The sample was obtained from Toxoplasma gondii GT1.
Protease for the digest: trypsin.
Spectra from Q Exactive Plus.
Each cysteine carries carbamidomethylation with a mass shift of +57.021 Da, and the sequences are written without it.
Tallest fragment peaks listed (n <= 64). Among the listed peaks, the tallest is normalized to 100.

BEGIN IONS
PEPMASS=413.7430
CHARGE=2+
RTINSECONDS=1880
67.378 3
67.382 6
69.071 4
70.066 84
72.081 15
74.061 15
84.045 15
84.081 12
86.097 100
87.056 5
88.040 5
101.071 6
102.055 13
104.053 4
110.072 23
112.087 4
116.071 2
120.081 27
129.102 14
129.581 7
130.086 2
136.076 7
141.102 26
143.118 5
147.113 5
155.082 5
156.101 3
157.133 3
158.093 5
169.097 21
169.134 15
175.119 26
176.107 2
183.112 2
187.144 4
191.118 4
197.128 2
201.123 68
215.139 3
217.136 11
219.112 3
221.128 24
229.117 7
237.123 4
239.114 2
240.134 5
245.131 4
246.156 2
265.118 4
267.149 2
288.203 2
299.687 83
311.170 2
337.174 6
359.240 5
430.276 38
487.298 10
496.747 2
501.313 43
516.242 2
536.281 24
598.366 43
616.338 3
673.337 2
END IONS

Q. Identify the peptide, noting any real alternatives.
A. DIPAAALR (0.99)

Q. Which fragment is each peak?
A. 86.097 = imm(L/I), 70.066 = imm(P), 299.687 = y6++, 201.123 = a2, 501.313 = y5, 598.366 = y6, 430.276 = y4, 175.119 = y1, 141.102 = internal PA-CO, 169.097 = internal PA, 229.117 = b2, 240.134 = internal PAA, 158.093 = y1-NH3, 88.040 = a1, 359.240 = y3, 112.087 = imm(R-NH3), 311.170 = internal PAAA, 288.203 = y2

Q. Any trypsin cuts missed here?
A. None were missed.

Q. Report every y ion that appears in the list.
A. y1, y2, y3, y4, y5 and y6.

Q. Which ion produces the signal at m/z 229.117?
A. The ion observed at m/z 229.117 is b2. It represents the first 2 residues (DI), charge 1+.